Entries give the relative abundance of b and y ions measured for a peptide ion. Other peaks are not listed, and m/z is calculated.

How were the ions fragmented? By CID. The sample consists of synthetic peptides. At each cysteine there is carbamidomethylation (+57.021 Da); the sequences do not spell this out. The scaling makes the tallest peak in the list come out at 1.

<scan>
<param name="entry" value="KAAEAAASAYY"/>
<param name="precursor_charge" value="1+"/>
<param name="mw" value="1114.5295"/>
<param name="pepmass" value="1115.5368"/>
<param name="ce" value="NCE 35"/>
<mz>471.2562 542.2933 613.3304 700.3624 716.3250 771.3995 916.4047 934.4629</mz>
<intensity>0.050 0.070 0.170 0.160 0.020 0.530 0.160 1.000</intensity>
<assignment>"b_5" "b_6" "b_7" "b_8" "y_7" "b_9" "y_9" "b_10"</assignment>
</scan>

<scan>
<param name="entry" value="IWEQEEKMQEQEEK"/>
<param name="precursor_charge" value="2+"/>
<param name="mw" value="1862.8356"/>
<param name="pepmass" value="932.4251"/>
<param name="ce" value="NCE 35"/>
<mz>276.1554 300.1707 405.1980 429.2133 461.2028 472.2296 525.2502 533.2566 537.7499 557.2719 589.7715 601.7792 654.2928 662.2991 686.3144 718.3221 730.3297 782.8434 790.3577 794.8510 815.3570 859.3723 875.8831 921.3982 943.4520 1049.4932 1074.4924 1178.5358 1202.5510 1307.5784 1331.5936 1435.6370 1459.6522 1564.6796 1588.6948 1717.7374</mz>
<intensity>0.060 0.200 0.070 0.120 0.020 0.030 0.020 0.300 0.010 0.100 0.060 0.020 0.030 0.420 0.170 0.150 0.050 0.680 0.390 0.110 0.250 0.070 0.700 1.000 0.080 0.980 0.390 0.780 0.350 0.490 0.520 0.220 0.190 0.370 0.270 0.160</intensity>
<assignment>"y_2" "b_2" "y_3" "b_3" "y_7++" "b_7++" "y_8++" "y_4" "b_8++" "b_4" "y_9++" "b_9++" "y_10++" "y_5" "b_5" "y_11++" "b_11++" "y_12++" "y_6" "b_12++" "b_6" "b_13++" "y_13++" "y_7" "b_7" "y_8" "b_8" "y_9" "b_9" "y_10" "b_10" "y_11" "b_11" "y_12" "b_12" "b_13"</assignment>
</scan>

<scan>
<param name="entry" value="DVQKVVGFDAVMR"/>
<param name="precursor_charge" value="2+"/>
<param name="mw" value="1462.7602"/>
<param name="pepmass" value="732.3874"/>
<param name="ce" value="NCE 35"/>
<mz>215.1026 306.1594 343.1612 369.6838 405.2278 437.2451 471.2562 476.2650 530.2771 561.3104 570.3246 591.2919 625.3397 645.3315 669.3930 674.8739 726.4145 738.3604 795.3818 873.4828 894.4502 988.5098 993.5186 1059.5470 1121.6135 1158.6154 1249.6721 1289.6559</mz>
<intensity>0.020 0.020 0.110 0.010 0.030 0.020 0.120 0.200 0.020 0.130 0.370 0.070 0.150 0.020 0.270 0.200 0.020 0.060 0.710 0.050 1.000 0.110 0.550 0.010 0.130 0.020 0.030 0.030</intensity>
<assignment>"b_2" "y_2" "b_3" "y_6++" "y_3" "b_8++" "b_4" "y_4" "b_10++" "y_10++" "b_5" "y_5" "y_11++" "b_12++" "b_6" "y_12++" "b_7" "y_6" "y_7" "b_8" "y_8" "b_9" "y_9" "b_10" "y_10" "b_11" "y_11" "b_12"</assignment>
</scan>

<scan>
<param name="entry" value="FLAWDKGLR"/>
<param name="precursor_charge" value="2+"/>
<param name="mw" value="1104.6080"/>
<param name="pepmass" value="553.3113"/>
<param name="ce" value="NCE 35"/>
<mz>175.1190 261.1598 288.2030 332.1969 345.2245 387.7165 423.2350 473.3195 479.7771 518.2762 588.3464 633.3031 774.4257 845.4628 931.5036 958.5469</mz>
<intensity>0.030 0.240 0.010 0.110 0.110 0.130 1.000 0.420 0.300 0.040 0.340 0.120 0.460 0.820 0.060 0.030</intensity>
<assignment>"y_1" "b_2" "y_2" "b_3" "y_3" "y_6++" "y_7++" "y_4" "y_8++" "b_4" "y_5" "b_5" "y_6" "y_7" "b_8" "y_8"</assignment>
</scan>

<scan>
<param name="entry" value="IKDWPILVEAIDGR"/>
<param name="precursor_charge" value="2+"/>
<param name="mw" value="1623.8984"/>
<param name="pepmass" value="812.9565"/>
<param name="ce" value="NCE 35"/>
<mz>232.1404 242.1863 347.1674 357.2133 380.2034 433.7604 436.7455 460.2514 483.2946 531.2885 541.8138 543.2925 547.8159 583.3344 634.8535 640.3453 660.3311 692.3670 697.3900 725.9006 753.4294 756.4145 759.3995 866.5134 872.4836 965.5818 985.5677 1082.6205 1094.6245 1165.6616 1268.6997 1278.7456 1383.7267 1393.7726 1450.7941</mz>
<intensity>0.030 0.030 0.050 0.070 0.010 0.070 0.010 0.030 0.020 0.080 0.040 0.180 0.010 0.030 0.080 0.060 0.150 0.030 0.040 0.060 0.080 0.210 0.190 0.090 0.110 0.090 0.090 1.000 0.060 0.030 0.160 0.050 0.290 0.130 0.110</intensity>
<assignment>"y_2" "b_2" "y_3" "b_3" "y_7++" "b_7++" "y_8++" "y_4" "b_8++" "y_5" "y_10++" "b_4" "b_9++" "b_10++" "y_11++" "b_5" "y_6" "y_12++" "b_12++" "b_13++" "b_6" "y_13++" "y_7" "b_7" "y_8" "b_8" "y_9" "y_10" "b_9" "b_10" "y_11" "b_11" "y_12" "b_12" "b_13"</assignment>
</scan>

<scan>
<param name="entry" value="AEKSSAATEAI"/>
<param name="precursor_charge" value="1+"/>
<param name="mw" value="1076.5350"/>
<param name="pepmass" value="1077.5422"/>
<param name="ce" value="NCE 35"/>
<mz>503.2460 574.2831 645.3203 662.3356 746.3679 749.3676 875.4105 877.4625 946.4476</mz>
<intensity>0.030 0.130 0.250 0.020 0.330 0.030 0.680 0.220 1.000</intensity>
<assignment>"b_5" "b_6" "b_7" "y_7" "b_8" "y_8" "b_9" "y_9" "b_10"</assignment>
</scan>

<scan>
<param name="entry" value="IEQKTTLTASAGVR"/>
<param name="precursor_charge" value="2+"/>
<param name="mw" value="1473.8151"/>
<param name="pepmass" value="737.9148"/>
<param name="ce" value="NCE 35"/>
<mz>243.1339 274.1874 331.2088 371.1925 387.7271 402.2459 438.2509 458.2609 489.2780 493.7795 499.2875 537.2955 552.8222 560.3151 572.8140 600.3351 601.3248 616.8515 650.8590 661.3628 681.3728 701.3828 774.4468 814.4669 875.4945 915.5146 976.5422 986.5517 1073.5837 1104.6372 1144.6208 1201.6423 1232.6957 1300.7107</mz>
<intensity>0.046 0.015 0.046 0.185 0.031 0.077 0.031 0.031 0.185 0.046 0.108 0.046 0.138 0.231 0.092 0.185 0.077 0.523 0.031 0.539 0.108 0.246 0.292 0.138 0.539 0.092 1.000 0.062 0.062 0.185 0.031 0.031 0.062 0.077</intensity>
<assignment>"b_2" "y_2" "y_3" "b_3" "y_8++" "y_4" "y_9++" "b_8++" "y_5" "b_9++" "b_4" "b_10++" "y_11++" "y_6" "b_11++" "b_5" "b_12++" "y_12++" "b_13++" "y_7" "y_13++" "b_6" "y_8" "b_7" "y_9" "b_8" "y_10" "b_9" "b_10" "y_11" "b_11" "b_12" "y_12" "b_13"</assignment>
</scan>

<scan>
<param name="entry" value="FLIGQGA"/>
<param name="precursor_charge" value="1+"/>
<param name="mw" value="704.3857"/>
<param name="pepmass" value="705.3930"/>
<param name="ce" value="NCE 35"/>
<mz>261.1598 275.1350 332.1565 374.2438 431.2653 445.2405 558.3246 559.3239 616.3453</mz>
<intensity>0.100 0.080 0.180 0.110 0.070 0.550 0.040 1.000 0.290</intensity>
<assignment>"b_2" "y_3" "y_4" "b_3" "b_4" "y_5" "y_6" "b_5" "b_6"</assignment>
</scan>